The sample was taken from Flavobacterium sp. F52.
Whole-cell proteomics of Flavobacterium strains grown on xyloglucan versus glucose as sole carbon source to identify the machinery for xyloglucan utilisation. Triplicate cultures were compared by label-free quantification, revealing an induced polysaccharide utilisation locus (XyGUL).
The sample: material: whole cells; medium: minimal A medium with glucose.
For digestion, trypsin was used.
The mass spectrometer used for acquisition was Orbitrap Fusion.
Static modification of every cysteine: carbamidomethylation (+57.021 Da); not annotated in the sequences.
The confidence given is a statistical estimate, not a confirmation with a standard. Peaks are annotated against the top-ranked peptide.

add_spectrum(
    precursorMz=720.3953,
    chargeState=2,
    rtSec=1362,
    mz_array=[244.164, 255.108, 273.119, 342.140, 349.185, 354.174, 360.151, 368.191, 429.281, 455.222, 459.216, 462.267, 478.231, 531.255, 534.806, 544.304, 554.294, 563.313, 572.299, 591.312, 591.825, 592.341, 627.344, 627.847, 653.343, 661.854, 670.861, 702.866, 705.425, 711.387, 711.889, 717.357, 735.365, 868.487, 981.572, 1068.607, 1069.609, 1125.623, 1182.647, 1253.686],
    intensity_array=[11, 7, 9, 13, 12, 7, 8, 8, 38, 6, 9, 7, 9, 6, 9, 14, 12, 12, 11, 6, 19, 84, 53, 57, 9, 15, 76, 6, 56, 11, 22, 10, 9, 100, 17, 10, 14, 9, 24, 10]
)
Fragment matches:
| m/z | ion |
|---|---|
| 244.164 | y2 +PK |
| 429.281 | y4 +GK |
| 592.341 | y5 +Y |
| 705.425 | y6 +I |
| 868.487 | y7 +Y |
| 981.572 | y8 +I |
| 1068.607 | y9 +S |
| 534.806 | y9++ |
| 1125.623 | y10 +G |
| 563.313 | y10++ |
| 1182.647 | y11 +G |
| 591.825 | y11++ |
| 1253.686 | y12 +A |
| 627.344 | y12++ |
| 670.861 | y13++ +S |
| 459.216 | b6 |
| 572.299 | b7 +I |
| 735.365 | b8 +Y |
| 661.854 | y13-H2O++ |
| 354.174 | b5-H2O |
| 554.294 | b7-H2O |
| 717.357 | b8-H2O |
| 544.304 | a7 |
| 711.387 | p-H2O++ |
| 273.119 | int(SAGG) |
| 349.185 | int(YGK) |
| 462.267 | int(IYGK) |
| 627.847 | y12++ M+1 |
ID: VSAGGSIYIYGKPK - 99%
Intensity explained: 86%; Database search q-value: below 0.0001; Precursor neutral mass: 1438.776 Da; Order not fixed by the main ion series: G11-K12, P13-K14